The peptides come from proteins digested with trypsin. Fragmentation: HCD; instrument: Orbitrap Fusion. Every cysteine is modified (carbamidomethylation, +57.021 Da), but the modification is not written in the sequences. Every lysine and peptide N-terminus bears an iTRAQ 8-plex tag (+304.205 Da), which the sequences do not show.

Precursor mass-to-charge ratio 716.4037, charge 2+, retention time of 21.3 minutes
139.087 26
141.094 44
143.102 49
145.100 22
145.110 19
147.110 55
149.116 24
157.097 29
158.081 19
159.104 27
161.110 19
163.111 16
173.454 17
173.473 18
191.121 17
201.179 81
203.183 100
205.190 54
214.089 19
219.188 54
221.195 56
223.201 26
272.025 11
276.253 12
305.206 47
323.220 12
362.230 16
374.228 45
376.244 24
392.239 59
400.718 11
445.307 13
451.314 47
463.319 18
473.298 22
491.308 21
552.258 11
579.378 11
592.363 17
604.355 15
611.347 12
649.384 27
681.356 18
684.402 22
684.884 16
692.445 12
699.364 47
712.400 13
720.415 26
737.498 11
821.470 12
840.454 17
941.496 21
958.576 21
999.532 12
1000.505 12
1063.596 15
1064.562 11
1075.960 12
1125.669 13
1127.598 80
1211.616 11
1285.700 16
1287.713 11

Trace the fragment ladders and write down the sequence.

A neutral mass of 1430.793 Da follows from the precursor at m/z 716.4037 with charge 2+.

y ladder (C-terminus first), start = water + proton (19.018):
y1 451.314: +432.296 = K(+304.21)
y2 611.347: +160.033 = C(+57.02)
y3 712.400: +101.053 = T
y? 840.454: +128.054 = possibly Q, or A + G (order not shown)
y? 941.496: +101.042 = T
Last y ion to whole peptide (MH+): 490.30 = possibly W, or S + V, after taking off the terminal +304.21 (order not shown)

b ions read from the N-terminal end; the starting point is a proton (1.007):
b1 392.239: +391.232 = S with the terminal +304.21
b2 491.308: +99.069 = V
b3 592.363: +101.055 = T
b4 649.384: +57.021 = G
b5 720.415: +71.031 = A
b6 821.470: +101.055 = T
From the final b ion to the full peptide (MH+, water subtracted): 592.32 = possibly C(+57.02) + K(+304.21) (order not shown)

The peptide SVTGATCK is the match, with a theoretical mass of 1430.801 Da.

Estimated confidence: secure
Peak identities: 392.239 [b1] | 451.314 [y1] | 463.319 [a2] | 473.298 [b2-18] | 491.308 [b2] | 592.363 [b3] | 611.347 [y2] | 649.384 [b4] | 712.400 [y3] | 720.415 [b5] | 821.470 [b6] | 840.454 [y5] | 941.496 [y6]